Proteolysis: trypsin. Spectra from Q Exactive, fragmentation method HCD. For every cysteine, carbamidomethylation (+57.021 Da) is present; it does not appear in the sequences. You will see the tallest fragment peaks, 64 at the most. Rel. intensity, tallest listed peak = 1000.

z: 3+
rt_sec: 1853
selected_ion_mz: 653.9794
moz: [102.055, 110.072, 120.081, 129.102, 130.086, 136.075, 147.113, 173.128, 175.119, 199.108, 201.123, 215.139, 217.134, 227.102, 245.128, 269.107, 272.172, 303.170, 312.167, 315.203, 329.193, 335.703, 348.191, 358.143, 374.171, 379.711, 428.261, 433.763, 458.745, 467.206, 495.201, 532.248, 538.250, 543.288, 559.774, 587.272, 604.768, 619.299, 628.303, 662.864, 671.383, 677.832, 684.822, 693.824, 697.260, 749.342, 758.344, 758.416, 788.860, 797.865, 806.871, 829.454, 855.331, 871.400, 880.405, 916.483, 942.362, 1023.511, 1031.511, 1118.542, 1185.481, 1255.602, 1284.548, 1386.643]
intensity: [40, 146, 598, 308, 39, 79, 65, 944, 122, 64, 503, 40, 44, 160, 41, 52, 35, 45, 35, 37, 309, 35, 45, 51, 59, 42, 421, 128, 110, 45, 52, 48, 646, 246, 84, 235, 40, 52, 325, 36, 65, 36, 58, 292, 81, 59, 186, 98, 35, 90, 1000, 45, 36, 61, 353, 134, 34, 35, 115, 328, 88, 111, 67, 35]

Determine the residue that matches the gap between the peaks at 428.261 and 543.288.
With a residue mass of 115.027, aspartate (D) matches the gap of 115.027.

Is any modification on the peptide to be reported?
Nope.

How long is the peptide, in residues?
It has 18 residues.

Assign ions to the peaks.
175.119 is y1+, 329.193 is y3+, 428.261 is y4+, 543.288 is y5+, 671.383 is y6+, 758.416 is y7+, 379.711 is y7++, 829.454 is y8+, 916.483 is y9+, 458.745 is y9++, 1031.511 is y10+, 1118.542 is y11+, 559.774 is y11++, 1255.602 is y12+, 628.303 is y12++, 1386.643 is y13+, 693.824 is y13++, 758.344 is y14++, 806.871 is y15++, 538.250 is y15+++, 880.405 is y16++, 587.272 is y16+++, 201.123 is b2+, 348.191 is b3+, 312.167 is y3-NH3+, 619.299 is y12-H2O++, 684.822 is y13-H2O++, 749.342 is y14-H2O++, 797.865 is y15-H2O++, 871.400 is y16-H2O++, 173.128 is a2+, 199.108 is internal PE-CO, 217.134 is internal FP-CO, 227.102 is internal PE, 245.128 is internal FP, 269.107 is internal MH, 358.143 is internal PEM, 374.171 is internal FPE, 495.201 is internal PEMH, 697.260 is internal PEMHSD, 102.055 is imm E, 110.072 is imm H, 120.081 is imm F

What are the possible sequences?
SIFPEMHSDSASKDVPGR
How sure: confident, 99%